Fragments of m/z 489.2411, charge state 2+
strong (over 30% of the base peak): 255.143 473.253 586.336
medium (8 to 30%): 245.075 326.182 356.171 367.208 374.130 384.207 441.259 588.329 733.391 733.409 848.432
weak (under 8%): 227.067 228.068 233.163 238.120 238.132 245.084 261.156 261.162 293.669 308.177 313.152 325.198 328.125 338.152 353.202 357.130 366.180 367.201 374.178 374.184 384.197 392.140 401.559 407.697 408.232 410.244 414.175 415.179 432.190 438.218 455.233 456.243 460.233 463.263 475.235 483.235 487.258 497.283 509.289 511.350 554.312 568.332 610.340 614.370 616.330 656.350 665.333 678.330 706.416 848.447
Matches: {"EDFIFAHV": "high, 99%"}
PTMs: none | Formula: C47H64N10O13 | Theoretical neutral mass: 976.4654 Da | Mass error: +2.3 ppm | Cleavages seen: 6 of 7 | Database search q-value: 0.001 | Neutral mass: 976.468 Da | Residues whose order the peaks leave open: H7-V8
Ion assignments: b2-H2O = 227.067 | internal FI-CO = 233.163 | b2 = 245.075 | y2 = 255.143 | internal FI = 261.162 | y5^2 = 293.669 | y3 = 326.182 | internal FAH = 356.171 | y6^2 = 367.208 | b3-H2O = 374.130 | b3 = 392.140 | internal FIF = 408.232 | y4 = 473.253 | y5 = 586.336 | y6 = 733.409 | y7 = 848.432

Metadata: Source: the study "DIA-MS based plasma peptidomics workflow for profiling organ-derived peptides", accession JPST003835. The biological material was derived from Mus musculus. Recorded for this sample: material: plasma; extract: endogenous peptide extract. Digestion protocol: none (no protease). These spectra were measured on timsTOF HT.